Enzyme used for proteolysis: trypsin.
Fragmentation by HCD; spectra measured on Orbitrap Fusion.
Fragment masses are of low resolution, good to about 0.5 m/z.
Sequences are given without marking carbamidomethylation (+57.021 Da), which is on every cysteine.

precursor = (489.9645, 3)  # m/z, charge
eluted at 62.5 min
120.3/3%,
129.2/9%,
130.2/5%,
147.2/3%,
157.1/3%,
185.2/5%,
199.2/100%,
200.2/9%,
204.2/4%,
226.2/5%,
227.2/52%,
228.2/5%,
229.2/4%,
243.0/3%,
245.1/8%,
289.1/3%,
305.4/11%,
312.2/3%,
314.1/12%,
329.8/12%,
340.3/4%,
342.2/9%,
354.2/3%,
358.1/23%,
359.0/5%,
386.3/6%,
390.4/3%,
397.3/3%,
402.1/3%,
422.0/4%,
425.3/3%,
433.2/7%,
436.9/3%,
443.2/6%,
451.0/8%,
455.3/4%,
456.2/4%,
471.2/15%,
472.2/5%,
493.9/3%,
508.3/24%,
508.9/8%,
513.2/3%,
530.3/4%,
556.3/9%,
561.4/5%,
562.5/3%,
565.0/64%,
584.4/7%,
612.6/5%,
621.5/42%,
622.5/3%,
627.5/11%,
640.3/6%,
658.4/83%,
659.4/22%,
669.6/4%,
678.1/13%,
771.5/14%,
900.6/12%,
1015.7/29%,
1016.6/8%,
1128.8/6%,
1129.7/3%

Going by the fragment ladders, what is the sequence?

A neutral mass of 1466.872 Da follows from the precursor at m/z 489.9645 with charge 3+.

y series | from C-terminus | start H2O + H+ (19.018):
y1 147.2: +128.2 = K/Q
y2 204.2: +57.0 = G
y3 305.4: +101.2 = T
y? 433.2: +127.8 = a gap, perhaps K/Q, or A + G
y? 561.4: +128.2 = K/Q
y? 658.4: +97.0 = P
y? 771.5: +113.1 = L/I
y? 900.6: +129.1 = E
y? 1015.7: +115.1 = D
y? 1128.8: +113.1 = L/I
From the final y ion to the full peptide (MH+): 339.1 = residues not identified by this step

The b ladder begins at 1.007 (a proton) and is read from the N-terminus:
b2 227.2: +226.2 = a gap, perhaps E + P, or L/I + L/I
b3 340.3: +113.1 = L/I

The steps fix [226.2]LLDELP(K/Q)[127.8]TG(K/Q), where a mass stands for residues that they leave open. Any L could be I.

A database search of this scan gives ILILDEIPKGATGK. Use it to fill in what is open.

226.2 Da is IL, whose residues add up to 226.168.
127.8 Da is GA, whose residues add up to 128.059.
The whole peptide comes to 1466.871 Da, against 1466.872 measured.

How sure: 99%
What each peak is: 147.2 [y1] | 204.2 [y2] | 305.4 [y3] | 433.2 [y5] | 561.4 [y6] | 658.4 [y7] | 329.8 [y7 2+] | 771.5 [y8] | 386.3 [y8 2+] | 900.6 [y9] | 451.0 [y9 2+] | 1015.7 [y10] | 508.3 [y10 2+] | 1128.8 [y11] | 565.0 [y11 2+] | 621.5 [y12 2+] | 678.1 [y13 2+] | 227.2 [b2] | 340.3 [b3] | 199.2 [a2] | 312.2 [a3] | 425.3 [a4] | 659.4 [y7 iso1] | 1016.6 [y10 iso1] | 1129.7 [y11 iso1]